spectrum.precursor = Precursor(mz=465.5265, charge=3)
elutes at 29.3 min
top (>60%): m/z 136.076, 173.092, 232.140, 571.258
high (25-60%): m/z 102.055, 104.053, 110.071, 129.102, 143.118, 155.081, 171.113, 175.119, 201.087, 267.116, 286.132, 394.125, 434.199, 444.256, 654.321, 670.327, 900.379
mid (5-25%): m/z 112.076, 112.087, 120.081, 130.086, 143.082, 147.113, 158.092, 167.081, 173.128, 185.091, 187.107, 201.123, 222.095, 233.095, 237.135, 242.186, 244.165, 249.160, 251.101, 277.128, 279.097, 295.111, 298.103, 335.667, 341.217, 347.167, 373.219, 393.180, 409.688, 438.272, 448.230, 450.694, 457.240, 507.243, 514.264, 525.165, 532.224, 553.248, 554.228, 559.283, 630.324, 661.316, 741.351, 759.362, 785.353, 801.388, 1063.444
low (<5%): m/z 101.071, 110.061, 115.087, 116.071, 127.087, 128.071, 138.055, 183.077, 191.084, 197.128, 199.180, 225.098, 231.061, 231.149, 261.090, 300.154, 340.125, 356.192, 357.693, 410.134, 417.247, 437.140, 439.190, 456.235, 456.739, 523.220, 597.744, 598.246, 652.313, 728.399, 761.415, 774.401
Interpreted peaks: 175.119 -> y(1) +R | 232.140 -> y(2) +G | 347.167 -> y(3) +D | 434.199 -> y(4) +S | 571.258 -> y(5) +H | 286.132 -> y(5)++ | 670.327 -> y(6) +V | 335.667 -> y(6)++ | 785.353 -> y(7) +D | 393.180 -> y(7)++ | 900.379 -> y(8) +D | 450.694 -> y(8)++ | 1063.444 -> y(9) +Y | 532.224 -> y(9)++ | 597.744 -> y(10)++ +M | 201.087 -> b(2) +AE | 158.092 -> y(1)-NH3 | 553.248 -> y(5)-H2O | 554.228 -> y(5)-NH3 | 277.128 -> y(5)-H2O++ | 652.313 -> y(6)-H2O | 523.220 -> y(9)-H2O++ | 183.077 -> b(2)-H2O | 173.092 -> a(2) | 225.098 -> HS internal | 231.061 -> DD internal | 233.095 -> EM-CO internal | 237.135 -> VH internal | 251.101 -> YD-CO internal | 261.090 -> EM internal | 267.116 -> MY-CO internal | 279.097 -> YD internal | 295.111 -> MY internal | 340.125 -> HSD internal | 394.125 -> YDD internal | 439.190 -> DVHS internal | 525.165 -> MYDD internal | 102.055 -> imm. E | 104.053 -> imm. M | 110.071 -> imm. H | 112.087 -> imm. R-NH3 | 136.076 -> imm. Y | 598.246 -> y(10)++ isotope
Ranking:
1) AEMYDDVHSDGR, 99%
Modifications: none | Calculated mass: 1393.5568 Da | Share of listed intensity explained: 62% | Protein's organism: Homo sapiens | Observed mass: 1393.558 Da | Order not shown by the fragments: A1-E2

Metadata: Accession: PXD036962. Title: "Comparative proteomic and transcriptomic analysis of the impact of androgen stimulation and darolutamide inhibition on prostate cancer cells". Organism: Homo sapiens. Recorded for this sample: strain: VCaP; material: prostate cancer cell line. The sample was digested using trypsin. Instrument: Q Exactive Plus, HCD.